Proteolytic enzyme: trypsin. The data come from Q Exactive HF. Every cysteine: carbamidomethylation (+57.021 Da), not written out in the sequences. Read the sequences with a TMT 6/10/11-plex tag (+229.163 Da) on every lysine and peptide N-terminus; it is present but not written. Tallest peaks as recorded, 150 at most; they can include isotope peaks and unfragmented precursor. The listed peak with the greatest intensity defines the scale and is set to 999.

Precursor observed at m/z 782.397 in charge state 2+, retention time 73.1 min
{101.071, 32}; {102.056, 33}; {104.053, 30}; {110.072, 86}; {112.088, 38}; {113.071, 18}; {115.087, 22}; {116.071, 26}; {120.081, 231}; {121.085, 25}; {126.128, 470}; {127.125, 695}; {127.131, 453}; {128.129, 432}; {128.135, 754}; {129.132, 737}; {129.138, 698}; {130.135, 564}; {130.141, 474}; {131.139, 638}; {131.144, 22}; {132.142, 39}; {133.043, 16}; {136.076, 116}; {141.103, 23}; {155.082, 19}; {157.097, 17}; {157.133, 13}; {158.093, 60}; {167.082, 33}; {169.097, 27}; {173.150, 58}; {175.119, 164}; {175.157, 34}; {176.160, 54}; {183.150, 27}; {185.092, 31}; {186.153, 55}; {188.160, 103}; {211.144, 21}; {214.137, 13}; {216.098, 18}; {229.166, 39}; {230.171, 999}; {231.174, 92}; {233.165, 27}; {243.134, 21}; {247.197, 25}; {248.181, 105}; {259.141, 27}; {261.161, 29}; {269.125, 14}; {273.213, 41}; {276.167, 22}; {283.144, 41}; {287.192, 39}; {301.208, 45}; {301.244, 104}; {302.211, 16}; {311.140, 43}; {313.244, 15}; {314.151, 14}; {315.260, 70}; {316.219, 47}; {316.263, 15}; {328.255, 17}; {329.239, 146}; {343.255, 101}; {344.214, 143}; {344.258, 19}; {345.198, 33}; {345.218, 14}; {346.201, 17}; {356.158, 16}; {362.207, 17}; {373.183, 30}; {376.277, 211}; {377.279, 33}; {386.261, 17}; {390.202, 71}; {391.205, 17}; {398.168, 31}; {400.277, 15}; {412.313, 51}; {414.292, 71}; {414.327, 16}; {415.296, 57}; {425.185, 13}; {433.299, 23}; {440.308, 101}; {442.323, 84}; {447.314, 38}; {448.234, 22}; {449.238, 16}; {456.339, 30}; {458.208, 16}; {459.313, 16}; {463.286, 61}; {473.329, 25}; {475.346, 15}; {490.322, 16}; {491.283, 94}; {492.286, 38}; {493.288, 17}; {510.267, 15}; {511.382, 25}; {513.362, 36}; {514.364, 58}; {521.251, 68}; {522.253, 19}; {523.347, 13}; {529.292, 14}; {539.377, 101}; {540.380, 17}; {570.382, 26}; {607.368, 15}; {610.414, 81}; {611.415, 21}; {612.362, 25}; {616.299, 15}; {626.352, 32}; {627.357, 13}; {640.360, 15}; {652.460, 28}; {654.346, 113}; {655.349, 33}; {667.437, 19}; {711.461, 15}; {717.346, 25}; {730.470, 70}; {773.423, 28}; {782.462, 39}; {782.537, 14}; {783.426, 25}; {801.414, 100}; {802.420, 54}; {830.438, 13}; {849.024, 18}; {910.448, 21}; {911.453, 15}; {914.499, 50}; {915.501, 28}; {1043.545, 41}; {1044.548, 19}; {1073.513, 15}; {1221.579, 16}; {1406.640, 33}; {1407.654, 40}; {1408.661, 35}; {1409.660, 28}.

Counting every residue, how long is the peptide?
10 amino acid residues.

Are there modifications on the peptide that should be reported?
No.

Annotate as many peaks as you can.
175.12 y1 +R; 276.17 y2 +T; 521.25 y4 +MN; 910.45 y7 +FLE; 1073.51 y8 +Y; 344.21 b1 +N; 491.28 b2 +F; 654.35 b3 +Y; 801.41 b4 +F; 914.50 b5 +L; 1043.55 b6 +E; 158.09 y1-NH3; 259.14 y2-NH3; 373.18 y3-NH3; 316.22 a1; 463.29 a2; 626.35 a3; 773.42 a4; 390.20 internal FLE; 458.21 internal FYF; 102.06 immonium E; 104.05 immonium M; 112.09 immonium R-NH3; 120.08 immonium F; 136.08 immonium Y; 230.17 tag ion; 126.13 tag reporter; 127.13 tag reporter; 127.13 tag reporter; 128.13 tag reporter; 128.14 tag reporter; 129.13 tag reporter; 129.14 tag reporter; 130.14 tag reporter; 130.14 tag reporter; 131.14 tag reporter; 131.14 tag reporter; 121.09 immonium F M+1; 132.14 tag reporter M+1; 231.17 tag ion M+1; 345.22 b1 M+1; 391.21 internal FLE M+1; 492.29 b2 M+1; 493.29 b2 M+2; 522.25 y4 M+1; 627.36 a3 M+1; 655.35 b3 M+1; 802.42 b4 M+1; 911.45 y7 M+1; 915.50 b5 M+1; 1044.55 b6 M+1

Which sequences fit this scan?
NFYFLEMNTR 99%